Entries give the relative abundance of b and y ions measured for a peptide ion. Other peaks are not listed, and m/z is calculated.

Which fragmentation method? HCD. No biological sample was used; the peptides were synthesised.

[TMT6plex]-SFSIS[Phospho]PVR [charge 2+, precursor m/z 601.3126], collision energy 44
175.119 (I=100) = y1;
274.187 (I=2) = y2;
317.202 (I=32) = b1;
371.240 (I=33) = y3;
464.271 (I=28) = b2;
551.303 (I=46) = b3;
664.387 (I=8) = b4

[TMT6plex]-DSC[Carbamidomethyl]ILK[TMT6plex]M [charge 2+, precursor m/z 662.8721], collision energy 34
345.197 (I=94) = b1;
432.229 (I=26) = b2;
507.316 (I=59) = y2;
588.347 (I=100) = b6++;
592.260 (I=71) = b3;
620.400 (I=49) = y3;
705.344 (I=68) = b4;
733.484 (I=18) = y4;
818.428 (I=53) = b5;
893.515 (I=15) = y5;
980.547 (I=33) = y6

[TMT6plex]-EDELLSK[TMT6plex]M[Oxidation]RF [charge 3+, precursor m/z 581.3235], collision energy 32
166.086 (I=9) = y1;
322.187 (I=9) = y2;
359.213 (I=15) = b1;
457.260 (I=4) = y5++;
474.240 (I=87) = b2;
513.802 (I=4) = y6++;
570.344 (I=32) = y7++;
603.282 (I=100) = b3;
634.865 (I=36) = y8++;
637.374 (I=55) = b7++;
692.379 (I=9) = y9++;
710.892 (I=11) = b8++;
716.366 (I=96) = b4;
829.450 (I=21) = b5;
916.482 (I=4) = b6

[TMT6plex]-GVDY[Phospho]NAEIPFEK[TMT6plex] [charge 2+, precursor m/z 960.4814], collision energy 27
287.192 (I=6) = b1;
376.276 (I=33) = y1;
386.260 (I=15) = b2;
501.287 (I=38) = b3;
505.318 (I=10) = y2;
652.387 (I=4) = y3;
744.317 (I=5) = b4;
749.440 (I=100) = y4;
858.360 (I=6) = b5;
862.524 (I=16) = y5;
929.397 (I=8) = b6;
991.566 (I=6) = y6;
1058.439 (I=22) = b7;
1062.603 (I=5) = y7;
1171.523 (I=44) = b8;
1176.646 (I=3) = y8;
1415.645 (I=1) = b10;
1419.676 (I=8) = y9;
1534.703 (I=3) = y10

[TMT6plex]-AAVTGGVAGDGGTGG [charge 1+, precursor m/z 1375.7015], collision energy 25
301.207 (I=5) = b1;
372.244 (I=8) = b2;
471.313 (I=20) = b3;
520.200 (I=2) = y7;
572.361 (I=16) = b4;
629.382 (I=8) = b5;
686.403 (I=8) = b6;
785.472 (I=36) = b7;
804.348 (I=2) = y11;
856.509 (I=34) = b8;
905.396 (I=8) = y12;
913.530 (I=26) = b9;
1004.464 (I=2) = y13;
1028.557 (I=100) = b10;
1075.501 (I=3) = y14;
1085.579 (I=10) = b11;
1142.600 (I=5) = b12;
1243.648 (I=7) = b13;
1300.669 (I=4) = b14

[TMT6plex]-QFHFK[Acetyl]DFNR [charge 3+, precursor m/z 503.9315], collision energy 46
120.081 (I=71) = immonium F;
175.119 (I=28) = y1;
289.162 (I=4) = y2;
321.682 (I=7) = b3++;
358.229 (I=100) = b1;
436.230 (I=27) = y3;
505.297 (I=47) = b2;
537.782 (I=3) = b6++;
551.257 (I=11) = y4;
642.356 (I=10) = b3;
721.363 (I=11) = y5;
789.424 (I=2) = b4;
868.431 (I=9) = y6

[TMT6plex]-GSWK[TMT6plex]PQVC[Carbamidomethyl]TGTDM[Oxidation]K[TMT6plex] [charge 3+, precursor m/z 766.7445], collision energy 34
287.192 (I=10) = b1;
374.224 (I=20) = b2;
376.276 (I=30) = y1;
459.284 (I=100) = b4++;
523.311 (I=30) = y2;
560.303 (I=20) = b3;
571.840 (I=100) = b6++;
621.374 (I=60) = b7++;
701.389 (I=50) = b8++;
751.913 (I=30) = b9++;
780.424 (I=20) = b10++;
796.407 (I=10) = y5;
830.948 (I=10) = b11++;
888.461 (I=60) = b12++;
917.561 (I=30) = b4

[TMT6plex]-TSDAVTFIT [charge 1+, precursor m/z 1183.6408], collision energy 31
331.218 (I=12) = b1;
418.250 (I=8) = b2;
533.277 (I=100) = b3;
604.314 (I=89) = b4;
703.382 (I=96) = b5;
804.430 (I=81) = b6;
951.498 (I=71) = b7;
1064.583 (I=43) = b8

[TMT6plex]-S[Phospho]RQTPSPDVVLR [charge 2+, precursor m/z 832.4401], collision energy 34
175.119 (I=64) = y1;
288.203 (I=7) = y2;
387.271 (I=4) = y3;
393.229 (I=2) = y7++;
397.169 (I=4) = b1;
486.340 (I=100) = y4;
601.367 (I=4) = y5;
634.359 (I=5) = y11++;
698.420 (I=7) = y6;
882.504 (I=26) = y8;
983.552 (I=9) = y9;
1111.611 (I=10) = y10

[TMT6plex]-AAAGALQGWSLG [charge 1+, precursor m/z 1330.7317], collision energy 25
301.207 (I=10) = b1;
372.244 (I=19) = b2;
443.282 (I=26) = b3;
462.235 (I=1) = y4;
500.303 (I=13) = b4;
519.256 (I=2) = y5;
571.340 (I=47) = b5;
647.315 (I=5) = y6;
684.424 (I=73) = b6;
760.399 (I=3) = y7;
812.483 (I=100) = b7;
869.504 (I=58) = b8;
888.457 (I=3) = y9;
959.495 (I=4) = y10;
1030.532 (I=9) = y11;
1055.583 (I=93) = b9;
1142.616 (I=55) = b10;
1255.700 (I=64) = b11

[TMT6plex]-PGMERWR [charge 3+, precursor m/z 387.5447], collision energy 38
175.119 (I=83) = y1;
259.153 (I=23) = y3++;
323.675 (I=3) = y4++;
327.223 (I=1) = b1;
361.198 (I=39) = y2;
384.244 (I=100) = b2;
389.195 (I=2) = y5++;
400.718 (I=20) = b5++;
417.706 (I=13) = y6++;
515.285 (I=27) = b3;
517.299 (I=5) = y3;
644.328 (I=10) = b4;
646.342 (I=4) = y4;
777.382 (I=1) = y5;
834.404 (I=6) = y6

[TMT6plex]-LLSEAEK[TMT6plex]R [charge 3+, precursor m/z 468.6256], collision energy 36
175.119 (I=100) = y1;
266.692 (I=59) = y2++;
331.213 (I=2) = y3++;
343.254 (I=22) = b1;
366.732 (I=47) = y4++;
431.253 (I=1) = y5++;
456.338 (I=18) = b2;
474.769 (I=7) = y6++;
531.311 (I=21) = y7++;
532.377 (I=3) = y2;
543.370 (I=21) = b3;
615.379 (I=27) = b7++;
672.413 (I=37) = b4;
732.457 (I=2) = y4;
743.450 (I=14) = b5;
872.493 (I=16) = b6;
948.531 (I=7) = y6;
1061.615 (I=5) = y7

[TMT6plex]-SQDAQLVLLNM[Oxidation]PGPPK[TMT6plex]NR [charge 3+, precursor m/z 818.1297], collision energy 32
175.119 (I=17) = y1;
317.202 (I=13) = b1;
420.766 (I=13) = y5++;
445.261 (I=13) = b2;
497.803 (I=87) = y7++;
560.288 (I=83) = b3;
571.321 (I=9) = y8++;
628.343 (I=26) = y9++;
631.325 (I=17) = b4;
684.885 (I=22) = y10++;
741.427 (I=17) = y11++;
759.383 (I=70) = b5;
790.961 (I=13) = y12++;
840.525 (I=26) = y5;
872.468 (I=61) = b6;
947.051 (I=22) = y15++;
971.536 (I=78) = b7;
994.600 (I=100) = y7;
1084.620 (I=35) = b8;
1139.635 (I=17) = b17++;
1197.704 (I=13) = b9;
1255.678 (I=9) = y9;
1311.747 (I=13) = b10;
1481.846 (I=9) = y11